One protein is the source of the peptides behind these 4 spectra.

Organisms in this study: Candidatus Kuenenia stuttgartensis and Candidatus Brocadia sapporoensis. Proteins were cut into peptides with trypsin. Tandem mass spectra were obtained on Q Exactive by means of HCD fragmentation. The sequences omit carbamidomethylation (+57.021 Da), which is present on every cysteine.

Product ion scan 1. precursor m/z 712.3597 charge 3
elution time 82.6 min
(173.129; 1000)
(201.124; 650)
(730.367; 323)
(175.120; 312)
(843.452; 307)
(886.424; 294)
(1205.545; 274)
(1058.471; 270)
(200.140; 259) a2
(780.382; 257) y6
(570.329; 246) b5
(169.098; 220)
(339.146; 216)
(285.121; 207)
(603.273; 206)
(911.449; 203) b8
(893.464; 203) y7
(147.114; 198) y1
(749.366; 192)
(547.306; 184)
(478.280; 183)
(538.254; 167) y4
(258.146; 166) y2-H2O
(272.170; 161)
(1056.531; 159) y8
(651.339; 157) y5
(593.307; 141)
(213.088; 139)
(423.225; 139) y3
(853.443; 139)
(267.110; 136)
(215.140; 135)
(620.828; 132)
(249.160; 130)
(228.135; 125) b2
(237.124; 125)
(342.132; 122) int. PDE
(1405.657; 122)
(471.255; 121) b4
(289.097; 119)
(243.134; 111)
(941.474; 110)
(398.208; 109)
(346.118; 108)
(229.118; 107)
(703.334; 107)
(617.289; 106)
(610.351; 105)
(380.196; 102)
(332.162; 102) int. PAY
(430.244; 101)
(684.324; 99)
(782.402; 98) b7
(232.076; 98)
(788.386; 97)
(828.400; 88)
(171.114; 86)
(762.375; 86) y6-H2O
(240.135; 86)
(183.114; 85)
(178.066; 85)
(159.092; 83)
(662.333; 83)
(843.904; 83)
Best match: NIKDVPDEPAYIEIDFEK
How sure: 99%
Looks chimeric with: SLACQGLSIFGDHSDVMAAR [z=3] - y1 175.120, b2 201.124, y5 547.306, y6 662.333, y7 749.366, y8 886.424, y10 1058.471, y11 1205.545, y13 1405.657

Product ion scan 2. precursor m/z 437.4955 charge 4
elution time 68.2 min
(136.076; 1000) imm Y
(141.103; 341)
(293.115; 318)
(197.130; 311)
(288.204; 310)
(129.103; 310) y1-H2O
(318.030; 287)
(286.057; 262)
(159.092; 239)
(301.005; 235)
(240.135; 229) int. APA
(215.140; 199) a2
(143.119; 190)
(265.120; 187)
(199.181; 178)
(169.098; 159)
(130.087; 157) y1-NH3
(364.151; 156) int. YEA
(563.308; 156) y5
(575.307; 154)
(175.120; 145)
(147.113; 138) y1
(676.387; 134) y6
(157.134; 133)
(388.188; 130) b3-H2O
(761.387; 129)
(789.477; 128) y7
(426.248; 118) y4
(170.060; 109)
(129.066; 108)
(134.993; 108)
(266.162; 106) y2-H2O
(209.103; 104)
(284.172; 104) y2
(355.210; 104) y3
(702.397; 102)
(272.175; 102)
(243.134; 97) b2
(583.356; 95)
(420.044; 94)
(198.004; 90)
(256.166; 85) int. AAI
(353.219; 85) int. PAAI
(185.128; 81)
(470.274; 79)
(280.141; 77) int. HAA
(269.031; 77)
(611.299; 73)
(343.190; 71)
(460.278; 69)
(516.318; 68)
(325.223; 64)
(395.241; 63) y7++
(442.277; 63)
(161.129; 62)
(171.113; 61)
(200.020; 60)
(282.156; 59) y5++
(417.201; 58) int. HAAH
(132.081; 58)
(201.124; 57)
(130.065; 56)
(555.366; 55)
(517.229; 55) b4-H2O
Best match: EIYEAPAAIILHAAHK
How sure: 99%

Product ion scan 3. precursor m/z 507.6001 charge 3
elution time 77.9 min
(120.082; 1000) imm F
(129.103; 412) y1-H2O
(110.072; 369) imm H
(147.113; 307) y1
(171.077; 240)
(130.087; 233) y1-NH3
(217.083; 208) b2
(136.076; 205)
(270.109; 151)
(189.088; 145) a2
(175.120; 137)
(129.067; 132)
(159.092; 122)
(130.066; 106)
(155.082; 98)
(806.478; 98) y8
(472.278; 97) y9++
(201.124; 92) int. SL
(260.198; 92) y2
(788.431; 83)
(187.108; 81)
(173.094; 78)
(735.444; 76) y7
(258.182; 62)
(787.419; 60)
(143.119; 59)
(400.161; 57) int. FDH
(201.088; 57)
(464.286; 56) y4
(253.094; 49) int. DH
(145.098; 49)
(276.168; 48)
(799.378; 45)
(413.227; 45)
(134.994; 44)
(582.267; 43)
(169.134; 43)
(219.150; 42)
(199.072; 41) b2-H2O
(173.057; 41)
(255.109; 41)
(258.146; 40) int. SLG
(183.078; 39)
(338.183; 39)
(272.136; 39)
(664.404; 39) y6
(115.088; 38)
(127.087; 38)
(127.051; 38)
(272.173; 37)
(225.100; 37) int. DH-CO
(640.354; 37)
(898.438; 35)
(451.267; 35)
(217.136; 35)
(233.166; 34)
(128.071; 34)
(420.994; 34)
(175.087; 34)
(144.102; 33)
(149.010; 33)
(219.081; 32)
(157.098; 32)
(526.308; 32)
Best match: TDVFDHAASLGFIK
How sure: 99%

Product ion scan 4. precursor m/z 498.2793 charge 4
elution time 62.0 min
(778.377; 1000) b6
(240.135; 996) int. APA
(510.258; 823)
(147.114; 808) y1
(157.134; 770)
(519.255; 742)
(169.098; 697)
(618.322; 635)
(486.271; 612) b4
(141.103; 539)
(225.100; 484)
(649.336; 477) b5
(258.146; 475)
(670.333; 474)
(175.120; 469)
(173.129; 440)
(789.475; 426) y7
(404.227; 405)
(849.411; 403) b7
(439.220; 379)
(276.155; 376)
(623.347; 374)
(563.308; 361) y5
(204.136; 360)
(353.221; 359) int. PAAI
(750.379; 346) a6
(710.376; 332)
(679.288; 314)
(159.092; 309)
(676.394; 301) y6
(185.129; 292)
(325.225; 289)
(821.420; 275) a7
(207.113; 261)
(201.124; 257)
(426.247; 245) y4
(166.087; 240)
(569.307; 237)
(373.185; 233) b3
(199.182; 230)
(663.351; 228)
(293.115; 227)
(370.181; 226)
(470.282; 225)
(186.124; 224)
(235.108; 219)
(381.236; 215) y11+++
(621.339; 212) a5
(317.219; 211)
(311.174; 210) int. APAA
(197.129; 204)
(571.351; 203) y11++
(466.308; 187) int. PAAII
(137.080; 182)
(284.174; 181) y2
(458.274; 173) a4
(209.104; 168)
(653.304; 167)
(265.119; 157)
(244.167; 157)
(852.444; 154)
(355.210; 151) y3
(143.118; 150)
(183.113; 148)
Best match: SREIYEAPAAIILHAAHK
How sure: 99%

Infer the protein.
Argininosuccinate synthase (argG, Q1Q1A9, Kuenenia stuttgartiensis).

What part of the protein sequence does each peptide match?
NIKDVPDEPAYIEIDFEK (209-226), SREIYEAPAAIILHAAHK (270-287), EIYEAPAAIILHAAHK (272-287), TDVFDHAASLGFIK (372-385).

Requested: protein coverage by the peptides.
50/420 residues (12%).